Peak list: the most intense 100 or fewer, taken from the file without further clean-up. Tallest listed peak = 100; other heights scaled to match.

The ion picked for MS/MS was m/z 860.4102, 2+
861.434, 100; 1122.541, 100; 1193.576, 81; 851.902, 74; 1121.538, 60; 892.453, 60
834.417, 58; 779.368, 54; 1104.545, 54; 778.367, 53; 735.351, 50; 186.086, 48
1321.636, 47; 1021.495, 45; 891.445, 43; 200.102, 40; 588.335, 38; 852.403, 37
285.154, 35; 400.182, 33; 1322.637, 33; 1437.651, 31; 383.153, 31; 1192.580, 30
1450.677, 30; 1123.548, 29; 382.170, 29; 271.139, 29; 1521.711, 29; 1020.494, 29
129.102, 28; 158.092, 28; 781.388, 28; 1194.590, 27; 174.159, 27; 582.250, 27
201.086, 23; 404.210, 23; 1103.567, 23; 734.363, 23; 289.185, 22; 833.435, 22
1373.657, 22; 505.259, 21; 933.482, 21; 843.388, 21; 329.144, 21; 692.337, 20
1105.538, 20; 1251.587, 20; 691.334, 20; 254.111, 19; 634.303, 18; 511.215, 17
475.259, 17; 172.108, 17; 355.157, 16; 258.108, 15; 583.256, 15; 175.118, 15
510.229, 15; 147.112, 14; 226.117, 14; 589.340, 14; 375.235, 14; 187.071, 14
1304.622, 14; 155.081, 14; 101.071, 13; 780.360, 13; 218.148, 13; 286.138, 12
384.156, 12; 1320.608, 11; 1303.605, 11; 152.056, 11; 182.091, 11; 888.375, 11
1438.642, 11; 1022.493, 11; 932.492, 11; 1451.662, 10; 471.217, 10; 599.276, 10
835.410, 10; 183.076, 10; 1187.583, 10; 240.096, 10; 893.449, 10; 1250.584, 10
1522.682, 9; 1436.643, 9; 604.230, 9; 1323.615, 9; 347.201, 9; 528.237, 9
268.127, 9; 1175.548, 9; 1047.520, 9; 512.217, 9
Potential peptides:
  QAAEQATELSSEQATR	0.99
Mods: none
Molecular formula: C68H114N22O30
Intensity explained: 32%
Backbone bonds with an ion: 12 of 15
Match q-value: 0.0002
Protein match: PTS system fructose-specific EIIB'BC component (fruA, Q9KM72)
Organism: Vibrio cholerae
Neutral mass: 1718.806 Da
Residues whose order the peaks leave open: Q1-A2, S11-E12, A14-T15
Fragment matches:
101.071	a1
158.092	y1-17
172.108	a2
175.118	y1
182.091	b2-18
183.076	b2-17
200.102	b2
254.111	b3-17
271.139	b3
329.144	int(AEQ)
347.201	y3
382.170	b4-18
383.153	b4-17
384.156	b4-17 13C
400.182	b4
475.259	y4
510.229	b5-18
511.215	b5-17
512.217	b5-17 13C
528.237	b5
582.250	b6-17
583.256	b6-17 13C
599.276	b6
691.334	y6
778.367	y7
851.902	precursor-17^2
852.403	precursor-17^2 13C
891.445	y8
1020.494	y9
1121.538	y10
1175.548	y11-17
1192.580	y11
1303.605	y12-17

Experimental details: Material from Vibrio cholerae O1 biovar El Tor str. N16961 was analysed. Sample details: material: cell lysate immunoprecipitate; genotype: wild type with SPA-tagged vcdP over-expression plasmid; treatment: anti-FLAG pull-down; medium: LB; time: mid-log phase. Proteolysis was carried out with trypsin. Fragment spectra were generated by HCD and measured on Q Exactive Plus.